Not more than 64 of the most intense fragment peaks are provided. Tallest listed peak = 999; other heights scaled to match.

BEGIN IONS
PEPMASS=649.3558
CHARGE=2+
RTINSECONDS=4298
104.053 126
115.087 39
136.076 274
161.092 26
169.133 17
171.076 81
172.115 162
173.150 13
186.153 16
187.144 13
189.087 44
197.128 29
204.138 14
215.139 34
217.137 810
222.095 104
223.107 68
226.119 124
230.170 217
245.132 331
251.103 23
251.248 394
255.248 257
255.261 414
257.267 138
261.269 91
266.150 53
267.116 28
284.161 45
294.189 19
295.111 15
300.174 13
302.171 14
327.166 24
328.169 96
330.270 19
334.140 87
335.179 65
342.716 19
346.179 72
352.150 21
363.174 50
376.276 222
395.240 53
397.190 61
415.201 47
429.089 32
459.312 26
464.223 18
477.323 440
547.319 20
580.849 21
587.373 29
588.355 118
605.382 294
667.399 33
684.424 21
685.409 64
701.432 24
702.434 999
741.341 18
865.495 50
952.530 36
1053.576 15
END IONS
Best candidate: MLTSYPQTK[TMT6plex] [0.99]
Modifications: a TMT 6/10/11-plex tag on K9
Molecular formula: C55[13C]4H97N12[15N]O17S
Calculated monoisotopic mass: 1296.6951 Da
Matched intensity: 69%
Backbone bonds with an ion: 7 of 8
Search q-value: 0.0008
Source protein: Hemoglobin subunit alpha-A (A0A3Q2D3G2)
Residues: 33-41
Fragment ions: 376.28: y1 +K[TMT6plex] | 477.32: y2 +T | 605.38: y3 +Q | 702.43: y4 +P | 865.50: y5 +Y | 952.53: y6 +S | 1053.58: y7 +T | 245.13: b2 +ML | 346.18: b3 +T | 459.31: y2-H2O | 587.37: y3-H2O | 588.36: y3-NH3 | 684.42: y4-H2O | 685.41: y4-NH3 | 342.72: y4-H2O(2+) | 328.17: b3-H2O | 415.20: b4-H2O | 217.14: a2 | 161.09: internal TS-CO | 171.08: internal TS-H2O | 187.14: internal LT-CO | 189.09: internal TS | 197.13: internal LT-H2O | 215.14: internal LT | 223.11: internal SY-CO | 226.12: internal PQ | 251.10: internal SY | 284.16: internal LTS-H2O | 302.17: internal LTS | 327.17: internal PQT | 334.14: internal TSY-H2O | 352.15: internal TSY | 104.05: M immonium | 136.08: Y immonium | 230.17: cleaved tag

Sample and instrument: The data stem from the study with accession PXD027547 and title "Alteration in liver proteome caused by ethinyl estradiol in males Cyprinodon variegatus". The sample comes from Cyprinodon variegatus. The digesting enzyme was trypsin. Acquired on LTQ Orbitrap Elite.